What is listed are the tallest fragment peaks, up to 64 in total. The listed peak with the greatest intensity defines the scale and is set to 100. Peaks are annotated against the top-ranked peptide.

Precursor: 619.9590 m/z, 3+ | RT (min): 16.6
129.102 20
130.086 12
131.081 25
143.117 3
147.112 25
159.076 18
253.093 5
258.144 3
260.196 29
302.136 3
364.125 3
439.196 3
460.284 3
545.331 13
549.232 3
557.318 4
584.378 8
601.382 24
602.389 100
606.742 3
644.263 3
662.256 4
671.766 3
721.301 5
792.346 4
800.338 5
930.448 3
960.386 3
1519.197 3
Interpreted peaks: 260.196: y2 | 147.112: y1 | 131.081: a2 | 129.102: y1-H2O | 159.076: b2 | 130.086: y1-NH3 | 792.346: y13-NH3^2 | 439.196: internal DHSV | 258.144: b3 | 302.136: internal SVD
Top hit: SAVEDHYKDDHSVDIK
Estimated confidence: highly likely
PTMs: none
Chemical formula: C79H120N22O30
Order taken from the database: S1-A2, E4-D14

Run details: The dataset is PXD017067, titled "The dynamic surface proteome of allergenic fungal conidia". The digesting enzyme was trypsin. Data acquired on Q Exactive.